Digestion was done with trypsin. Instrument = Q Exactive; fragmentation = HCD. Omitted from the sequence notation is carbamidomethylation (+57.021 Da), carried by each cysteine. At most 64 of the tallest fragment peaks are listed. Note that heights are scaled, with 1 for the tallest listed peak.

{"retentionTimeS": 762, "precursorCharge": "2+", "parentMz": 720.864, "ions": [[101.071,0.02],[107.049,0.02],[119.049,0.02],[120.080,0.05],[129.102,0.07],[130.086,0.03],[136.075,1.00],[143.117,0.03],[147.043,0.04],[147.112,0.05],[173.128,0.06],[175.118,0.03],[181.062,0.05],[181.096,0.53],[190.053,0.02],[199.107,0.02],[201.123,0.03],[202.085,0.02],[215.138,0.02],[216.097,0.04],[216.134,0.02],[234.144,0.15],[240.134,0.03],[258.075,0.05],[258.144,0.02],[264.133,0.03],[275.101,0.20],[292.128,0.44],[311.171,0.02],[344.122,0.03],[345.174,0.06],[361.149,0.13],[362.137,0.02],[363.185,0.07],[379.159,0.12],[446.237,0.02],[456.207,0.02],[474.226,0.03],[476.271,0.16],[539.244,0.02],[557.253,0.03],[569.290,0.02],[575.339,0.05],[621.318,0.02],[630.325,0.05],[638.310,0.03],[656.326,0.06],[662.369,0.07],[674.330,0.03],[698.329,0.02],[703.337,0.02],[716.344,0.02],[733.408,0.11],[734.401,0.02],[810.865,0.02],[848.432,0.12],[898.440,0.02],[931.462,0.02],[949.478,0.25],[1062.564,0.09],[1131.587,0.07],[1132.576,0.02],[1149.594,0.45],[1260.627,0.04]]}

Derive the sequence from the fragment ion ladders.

The precursor at m/z 720.864, charge 2+, has a neutral mass of 1439.713 Da.

In the y series, reading runs from the C-terminus and begins at water plus a proton (19.018):
y1 147.112: +128.094 = K
y2 234.144: +87.032 = S
y3 363.185: +129.041 = E
y4 476.271: +113.086 = L/I
y5 575.339: +99.068 = V
y6 662.369: +87.030 = S
y7 733.408: +71.039 = A
y8 848.432: +115.024 = D
y9 949.478: +101.046 = T
y10 1062.564: +113.086 = L/I
y11 1149.594: +87.030 = S
Delta mass, final y ion to intact peptide (MH+): 291.13 = a gap, perhaps Q + Y

b ladder as read from the N-terminus, with a proton (1.007) as the base:
b2 292.128: +291.121 = a gap, perhaps Q + Y
b3 379.159: +87.031 = S

Combined: {291.121}SLTDASVLESK. These steps give only the mass of each gap. Any L could be I.

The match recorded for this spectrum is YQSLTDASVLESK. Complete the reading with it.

- YQ: calculated 291.122, observed 291.121
The whole peptide comes to 1439.714 Da, against 1439.713 measured.

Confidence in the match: firm, 99%
Assignments:
ion	m/z
y1	147.11
y2	234.14
y3	363.19
y4	476.27
y5	575.34
y6	662.37
y7	733.41
y8	848.43
y9	949.48
y10	1062.56
y11	1149.59
b2	292.13
b3	379.16
y1-H2O	129.10
y1-NH3	130.09
y2-H2O	216.13
y3-H2O	345.17
y9-H2O	931.46
y11-H2O	1131.59
y11-NH3	1132.58
y12-NH3	1260.63
y12-H2O²⁺	630.33
b2-NH3	275.10
b3-H2O	361.15
a2	264.13
internal SL-CO	173.13
internal SL	201.12
internal LT	215.14
internal QS	216.10
internal ASV-H2O	240.13
internal ASV	258.14
immonium Q	101.07
immonium Y	136.08